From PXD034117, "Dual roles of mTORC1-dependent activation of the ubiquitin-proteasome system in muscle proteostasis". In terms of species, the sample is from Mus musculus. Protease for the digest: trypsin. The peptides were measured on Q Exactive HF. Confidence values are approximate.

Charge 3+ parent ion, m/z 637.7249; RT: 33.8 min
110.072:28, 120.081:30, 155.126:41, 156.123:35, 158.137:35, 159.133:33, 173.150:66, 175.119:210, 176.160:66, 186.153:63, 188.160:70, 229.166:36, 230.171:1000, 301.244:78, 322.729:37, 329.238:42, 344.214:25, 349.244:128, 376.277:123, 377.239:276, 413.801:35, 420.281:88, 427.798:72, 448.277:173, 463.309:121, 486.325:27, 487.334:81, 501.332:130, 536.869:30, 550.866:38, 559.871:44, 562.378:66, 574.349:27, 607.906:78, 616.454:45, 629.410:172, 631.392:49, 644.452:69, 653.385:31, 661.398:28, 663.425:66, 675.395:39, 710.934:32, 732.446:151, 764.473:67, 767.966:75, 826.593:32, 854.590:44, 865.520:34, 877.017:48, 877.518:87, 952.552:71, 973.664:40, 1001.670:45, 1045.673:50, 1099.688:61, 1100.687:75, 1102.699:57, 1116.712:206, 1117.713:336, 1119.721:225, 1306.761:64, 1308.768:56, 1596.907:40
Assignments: 120.081 (imm F); 230.171 (whole tag); 349.244 (a1); 376.277 (y1); 377.239 (b1); 420.281 (a2); 448.277 (b2); 463.309 (y2); 562.378 (y3); 574.349 (b7^2); 663.425 (y4); 675.395 (b9^2); 732.446 (y10^2); 764.473 (y5); 767.966 (y11^2); 865.520 (y6); 952.552 (y7)
Sequences that fit:
- [TMT6plex]-FAPGK[TMT6plex]STTTVSK[TMT6plex] 99%
PTMs: a TMT 6/10/11-plex tag on the N-terminus, a TMT 6/10/11-plex tag on K5 and a TMT 6/10/11-plex tag on K12
Elemental formula: C78[13C]12H150N17[15N]3O24
Share of listed intensity explained: 44%
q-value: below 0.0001
Protein: LIM domain-binding protein 3 (Ldb3, Q9JKS4)
Location: 496-507
Protein's organism: Mus musculus
Measured neutral mass: 1910.153 Da
Residues whose order the peaks leave open: P3-K5